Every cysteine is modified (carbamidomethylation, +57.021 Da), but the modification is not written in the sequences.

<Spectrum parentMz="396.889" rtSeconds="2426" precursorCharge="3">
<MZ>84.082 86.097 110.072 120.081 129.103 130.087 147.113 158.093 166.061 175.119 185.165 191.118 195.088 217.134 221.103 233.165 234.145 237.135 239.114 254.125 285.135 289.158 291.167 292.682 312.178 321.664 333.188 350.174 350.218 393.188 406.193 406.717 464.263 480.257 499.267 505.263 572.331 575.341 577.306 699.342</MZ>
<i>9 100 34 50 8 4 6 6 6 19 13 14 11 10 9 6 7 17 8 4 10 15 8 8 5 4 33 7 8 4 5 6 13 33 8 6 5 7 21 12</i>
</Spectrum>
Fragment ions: 86.097 L/I immonium, 110.072 H immonium, 120.081 F immonium, 158.093 y1-NH3, 175.119 y1, 221.103 int. HT-H2O, 233.165 a2, 239.114 int. HT, 285.135 int. FH, 289.158 y5^2, 333.188 y3, 480.257 y4, 499.267 b4, 577.306 y5
Candidate: LFHTIPFGTR
Certainty: near certain
Also possible: none
Share of listed intensity explained: 63% | Bonds covered: 5 of 9

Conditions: Cleavage enzyme: trypsin. Precursor fragmentation: HCD.